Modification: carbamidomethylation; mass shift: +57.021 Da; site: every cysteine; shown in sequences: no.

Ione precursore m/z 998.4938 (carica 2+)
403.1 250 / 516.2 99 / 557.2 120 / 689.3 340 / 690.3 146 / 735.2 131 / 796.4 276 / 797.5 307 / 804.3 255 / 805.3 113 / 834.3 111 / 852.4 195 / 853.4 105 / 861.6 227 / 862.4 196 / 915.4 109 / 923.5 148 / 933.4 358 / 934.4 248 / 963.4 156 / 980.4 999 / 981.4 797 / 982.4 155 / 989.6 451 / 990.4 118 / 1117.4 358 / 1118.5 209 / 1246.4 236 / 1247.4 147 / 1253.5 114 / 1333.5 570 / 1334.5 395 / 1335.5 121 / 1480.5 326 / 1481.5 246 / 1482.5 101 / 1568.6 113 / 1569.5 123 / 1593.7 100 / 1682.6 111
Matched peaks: 557.2 y4, 689.3 y5 +K[Label:2H(4)], 804.3 y6 +D, 933.4 y7 +E, 1117.4 y9 +LA, 1246.4 y10 +E, 1333.5 y11 +S, 1480.5 y12 +F, 1593.7 y13 +L, 797.5 y13++, 403.1 b3 +CLE, 516.2 b4 +L, 1568.6 b13, 1682.6 b14 +N, 923.5 b15++ +Y, 915.4 y7-H2O, 989.6 parent-H2O++, 690.3 y5 M+1, 805.3 y6 M+1, 934.4 y7 M+1, 1118.5 y9 M+1, 1247.4 y10 M+1, 1334.5 y11 M+1, 1481.5 y12 M+1, 1569.5 b13 M+1
Best hit: CLELFSELAEDK[Label:2H(4)]ENYK[Label:2H(4)], firm
Mods: a SILAC label on K12 and a SILAC label on K16
Elemental formula: C87H126[2H]8N20O31S
Calculated mass: 1994.9747 Da
Matched intensity: 61%
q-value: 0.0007
Protein: Heat shock protein HSP 90-beta (HSP90AB1, P08238)
Residues: 412-427
Species: Homo sapiens
Measured neutral mass: 1994.973 Da
Order taken from the database: C1-E3, L8-A9

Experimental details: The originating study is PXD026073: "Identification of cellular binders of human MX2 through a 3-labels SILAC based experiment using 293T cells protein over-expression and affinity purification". Taxon: Homo sapiens. Sample details: strain: 293T; material: cell lysate; extract: streptavidin affinity purification. Enzyme: trypsin. The mass spectrometer used for acquisition was LTQ Orbitrap Velos. Fragment masses are of low resolution, good to about 0.5 m/z.